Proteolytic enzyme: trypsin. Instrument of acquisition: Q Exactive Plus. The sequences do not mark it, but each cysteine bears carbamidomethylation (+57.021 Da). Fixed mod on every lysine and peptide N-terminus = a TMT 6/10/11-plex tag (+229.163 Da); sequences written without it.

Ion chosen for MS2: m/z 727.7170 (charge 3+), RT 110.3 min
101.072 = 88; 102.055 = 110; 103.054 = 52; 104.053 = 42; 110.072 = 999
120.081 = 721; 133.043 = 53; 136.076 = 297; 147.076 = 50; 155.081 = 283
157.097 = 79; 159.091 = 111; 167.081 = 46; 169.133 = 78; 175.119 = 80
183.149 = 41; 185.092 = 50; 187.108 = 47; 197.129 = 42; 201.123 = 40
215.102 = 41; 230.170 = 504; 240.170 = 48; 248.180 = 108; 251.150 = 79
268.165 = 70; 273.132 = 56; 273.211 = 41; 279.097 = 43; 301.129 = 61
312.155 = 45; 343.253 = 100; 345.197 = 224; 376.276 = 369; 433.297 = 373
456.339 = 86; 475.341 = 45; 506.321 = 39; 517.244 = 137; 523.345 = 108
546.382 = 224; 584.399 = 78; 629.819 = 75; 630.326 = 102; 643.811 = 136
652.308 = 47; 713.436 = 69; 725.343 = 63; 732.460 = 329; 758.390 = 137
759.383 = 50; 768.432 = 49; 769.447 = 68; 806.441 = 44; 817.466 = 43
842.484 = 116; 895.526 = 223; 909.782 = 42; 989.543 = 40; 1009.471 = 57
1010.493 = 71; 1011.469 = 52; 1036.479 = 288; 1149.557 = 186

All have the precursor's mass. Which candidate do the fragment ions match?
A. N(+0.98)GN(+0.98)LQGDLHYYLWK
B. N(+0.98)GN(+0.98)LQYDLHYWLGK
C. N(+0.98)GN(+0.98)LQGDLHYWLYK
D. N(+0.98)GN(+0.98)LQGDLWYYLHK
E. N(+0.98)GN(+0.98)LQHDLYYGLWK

N(+0.98)GN(+0.98)LQYDLHYWLGK, choice B. b and y ions matched in the spectrum: 5 for A, 13 for B, 5 for C, 5 for D and 10 for E.

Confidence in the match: confident
Peak annotations: immonium Q = 101.072, immonium H = 110.072, immonium Y = 136.076, immonium W = 159.091, cleaved tag = 230.170, internal LH = 251.150, internal HY-CO = 273.132, internal YD = 279.097, internal HY = 301.129, b1 = 345.197, y1 = 376.276, y2 = 433.297, b3 = 517.244, y3 = 546.382, b4 = 630.326, b9^2 = 643.811, b10^2 = 725.343, y4 = 732.460, b5 = 758.390, y5 = 895.526, b7 = 1036.479, b8 = 1149.557